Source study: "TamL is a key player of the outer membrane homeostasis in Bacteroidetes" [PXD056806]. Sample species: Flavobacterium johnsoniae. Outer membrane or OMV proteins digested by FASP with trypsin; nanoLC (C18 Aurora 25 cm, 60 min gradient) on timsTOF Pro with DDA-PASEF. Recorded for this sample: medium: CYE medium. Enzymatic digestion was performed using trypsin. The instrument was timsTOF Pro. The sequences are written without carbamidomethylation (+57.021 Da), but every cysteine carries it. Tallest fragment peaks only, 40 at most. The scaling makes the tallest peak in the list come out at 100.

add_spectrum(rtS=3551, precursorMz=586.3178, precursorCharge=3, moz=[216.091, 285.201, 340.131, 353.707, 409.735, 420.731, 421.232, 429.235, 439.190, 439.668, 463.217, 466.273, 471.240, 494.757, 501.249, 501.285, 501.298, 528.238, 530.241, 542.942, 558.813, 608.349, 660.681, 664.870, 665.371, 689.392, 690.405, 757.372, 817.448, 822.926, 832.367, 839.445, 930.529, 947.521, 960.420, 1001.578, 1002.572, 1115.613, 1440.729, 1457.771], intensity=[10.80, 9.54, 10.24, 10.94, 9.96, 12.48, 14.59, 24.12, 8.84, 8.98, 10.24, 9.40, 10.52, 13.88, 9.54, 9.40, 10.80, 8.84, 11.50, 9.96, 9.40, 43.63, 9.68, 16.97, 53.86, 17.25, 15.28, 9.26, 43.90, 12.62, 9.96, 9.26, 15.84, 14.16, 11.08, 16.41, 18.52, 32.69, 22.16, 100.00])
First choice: LWENVNALQSGLKER
Chance of being right: 99%
Molecular formula: C77H125N23O24
Monoisotopic mass: 1755.9268 Da
Protein: Glycine C-acetyltransferase (SAMN05444388_105165, A0A1M5NXX2)
Location: 308-322
Peak annotations: y13 1457.771; y7 817.448; y10 1115.613; y13-NH3 1440.729; y6 689.392; y12++ 664.870; y9 1001.578; y8 930.529; y9++ 501.285